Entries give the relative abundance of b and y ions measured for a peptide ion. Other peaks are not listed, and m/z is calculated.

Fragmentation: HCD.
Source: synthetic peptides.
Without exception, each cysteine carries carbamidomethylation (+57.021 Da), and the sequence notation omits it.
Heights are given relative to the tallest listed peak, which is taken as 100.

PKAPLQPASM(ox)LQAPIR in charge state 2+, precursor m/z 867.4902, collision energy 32
175.119 9 y1
226.155 35 b2
297.192 45 b3
385.256 10 y3
394.245 2 b4
456.293 11 y4
507.329 4 b5
550.300 8 y10²⁺
584.352 4 y5
614.329 3 y11²⁺
635.388 20 b6
697.436 6 y6
719.398 17 y13²⁺
732.440 1 b7
754.916 11 y14²⁺
818.964 5 y15²⁺
844.471 2 y7
931.503 6 y8
1002.540 5 y9
1037.545 2 b10
1099.593 100 y10
1227.651 11 y11
1340.735 5 y12
1437.788 30 y13
1508.825 10 y14

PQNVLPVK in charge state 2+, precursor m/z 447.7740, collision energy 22
147.113 43 y1
226.119 70 b2
246.181 6 y2
340.162 15 b3
343.234 54 y3
399.248 10 y7²⁺
456.318 17 y4
552.314 40 b5
555.386 12 y5
649.367 4 b6
669.429 100 y6
748.435 22 b7
797.488 32 y7

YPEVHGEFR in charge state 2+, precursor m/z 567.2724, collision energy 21
175.119 17 y1
261.123 13 b2
322.187 25 y2
323.159 3 y5²⁺
372.693 3 y6²⁺
390.166 19 b3
437.214 26 y7²⁺
485.741 100 y8²⁺
489.234 26 b4
508.251 20 y4
626.293 15 b5
645.310 48 y5
744.379 15 y6
812.357 21 b7
873.421 26 y7
970.474 3 y8